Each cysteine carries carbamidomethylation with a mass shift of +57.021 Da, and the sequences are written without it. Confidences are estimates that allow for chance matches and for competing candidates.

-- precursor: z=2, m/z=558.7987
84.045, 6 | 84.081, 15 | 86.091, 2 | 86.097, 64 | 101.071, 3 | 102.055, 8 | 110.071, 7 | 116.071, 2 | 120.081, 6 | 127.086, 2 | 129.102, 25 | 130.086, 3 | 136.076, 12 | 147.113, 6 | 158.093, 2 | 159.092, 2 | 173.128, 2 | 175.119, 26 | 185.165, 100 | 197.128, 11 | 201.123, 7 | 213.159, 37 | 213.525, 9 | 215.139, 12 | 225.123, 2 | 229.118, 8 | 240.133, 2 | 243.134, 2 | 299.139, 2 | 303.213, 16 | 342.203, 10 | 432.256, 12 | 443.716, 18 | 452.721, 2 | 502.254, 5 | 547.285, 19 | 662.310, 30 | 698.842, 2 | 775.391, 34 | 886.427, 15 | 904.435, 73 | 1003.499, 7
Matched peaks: 175.12 [y1] | 303.21 [y2] | 432.26 [y3] | 547.29 [y4] | 662.31 [y5] | 775.39 [y6] | 904.44 [y7] | 452.72 [y7++] | 1003.50 [y8] | 502.25 [y8++] | 213.16 [b2] | 342.20 [b3] | 158.09 [y1-NH3] | 886.43 [y7-H2O] | 443.72 [y7-H2O++] | 185.17 [a2] | 201.12 [VE-CO internal] | 215.14 [EI-CO internal] | 225.12 [EI-H2O internal] | 229.12 [VE internal] | 243.13 [EI internal] | 84.05 [E-H2O immonium] | 84.08 [K-NH3 immonium] | 86.10 [L/I immonium] | 102.06 [E immonium]
Putative peptide: LVEIDDEKR
How sure: 0.99
Other possibilities: none close
Molecular formula: C47H81N13O18; Theoretical neutral mass: 1115.5823 Da; Precursor error: +0.5 ppm; Explained intensity: 85%; Cleavages seen: 8 of 8; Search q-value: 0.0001; Order taken from the database: none

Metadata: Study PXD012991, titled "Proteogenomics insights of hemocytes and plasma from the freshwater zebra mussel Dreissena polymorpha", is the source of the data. Sample: Dreissena polymorpha. Protease used: trypsin. Spectrometer: Q Exactive.